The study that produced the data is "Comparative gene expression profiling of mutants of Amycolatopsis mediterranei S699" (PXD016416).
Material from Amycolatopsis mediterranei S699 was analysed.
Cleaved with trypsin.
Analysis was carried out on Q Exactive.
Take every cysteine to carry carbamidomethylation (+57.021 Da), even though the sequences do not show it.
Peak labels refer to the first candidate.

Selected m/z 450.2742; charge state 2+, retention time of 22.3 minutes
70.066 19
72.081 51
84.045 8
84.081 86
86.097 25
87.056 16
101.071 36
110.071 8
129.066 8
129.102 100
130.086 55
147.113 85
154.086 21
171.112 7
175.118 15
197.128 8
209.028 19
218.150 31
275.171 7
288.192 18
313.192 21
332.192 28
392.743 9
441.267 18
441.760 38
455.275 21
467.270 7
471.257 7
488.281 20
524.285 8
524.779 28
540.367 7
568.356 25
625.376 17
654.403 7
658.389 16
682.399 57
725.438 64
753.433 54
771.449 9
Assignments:
| m/z | ion |
|---|---|
| 72.081 | Imm-V |
| 84.045 | Imm-Q-NH3 |
| 84.081 | Imm-K-NH3 |
| 86.097 | Imm-L/I |
| 101.071 | Imm-Q |
| 129.066 | GA internal |
| 129.102 | y(1)-H2O+ |
| 130.086 | y(1)-NH3+ |
| 147.113 | y(1)+ |
| 171.112 | LG internal |
| 218.150 | y(2)+ |
| 275.171 | y(3)+ |
| 313.192 | b(6)++ |
| 332.192 | y(4)+ |
| 441.267 | p-H2O++ |
| 441.760 | p-NH3++ |
| 455.275 | b(4)+ |
| 568.356 | b(5)+ |
| 625.376 | b(6)+ |
| 654.403 | a(7)+ |
| 682.399 | b(7)+ |
| 725.438 | a(8)+ |
| 753.433 | b(8)+ |
Call: RVQALGGAK (very strong)
Formula: C38H70N14O11
Theoretical neutral mass: 898.5348 Da
Error: -1.1 ppm
Matched intensity: 78%
Cleavages seen: 5 of 8
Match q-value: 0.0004
Precursor neutral mass: 898.534 Da